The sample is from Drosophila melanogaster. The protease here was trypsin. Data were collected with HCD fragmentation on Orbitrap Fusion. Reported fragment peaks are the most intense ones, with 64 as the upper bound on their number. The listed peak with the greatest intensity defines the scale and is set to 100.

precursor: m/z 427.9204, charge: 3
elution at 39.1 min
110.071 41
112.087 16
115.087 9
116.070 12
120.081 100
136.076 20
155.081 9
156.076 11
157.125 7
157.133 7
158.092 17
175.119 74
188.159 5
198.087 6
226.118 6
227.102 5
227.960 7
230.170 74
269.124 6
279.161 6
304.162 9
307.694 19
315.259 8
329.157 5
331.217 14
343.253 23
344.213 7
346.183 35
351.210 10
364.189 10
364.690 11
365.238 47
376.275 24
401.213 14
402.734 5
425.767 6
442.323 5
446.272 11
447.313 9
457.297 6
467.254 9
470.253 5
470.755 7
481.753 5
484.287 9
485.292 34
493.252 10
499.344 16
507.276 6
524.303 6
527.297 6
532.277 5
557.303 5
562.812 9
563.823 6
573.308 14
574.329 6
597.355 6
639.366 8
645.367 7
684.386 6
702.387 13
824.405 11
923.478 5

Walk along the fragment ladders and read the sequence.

Charge 3+ and m/z 427.9204 put the neutral mass of the precursor at 1280.739 Da.

Stepping through the y ions from the C-terminus, beginning from water plus a proton (19.018):
y1 175.119: +156.101 = R
y2 304.162: +129.043 = E
y3 401.213: +97.051 = P
Whole peptide (MH+) minus the last y ion: 880.53 = a gap of unknown composition

b ions, from the N-terminus, starting at a proton (1.007):
b1 343.253: +342.246 = L/I with the terminal +229.16
b2 442.323: +99.070 = V
b3 499.344: +57.021 = G

b 499.344 plus y 401.213 differs from the neutral mass plus two protons by 382.20 = a gap of unknown composition

Result: [TMT6plex]-LVG(382.20 Da)PER, incomplete where a mass is shown. L = Leu or Ile.

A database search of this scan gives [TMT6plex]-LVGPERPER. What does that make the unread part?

382.20 Da is PER, whose residues add up to 382.196.
Peptide mass: 1280.740 Da (calculated).

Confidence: very high, 99%
Annotated peaks: immonium R-NH3 (112.087), y1-NH3 (158.092), y1 (175.119), cleaved tag (230.170), y4++ (279.161), y2 (304.162), a1 (315.259), b1 (343.253), y3 (401.213), b2 (442.323), y8++ (470.253), b3 (499.344)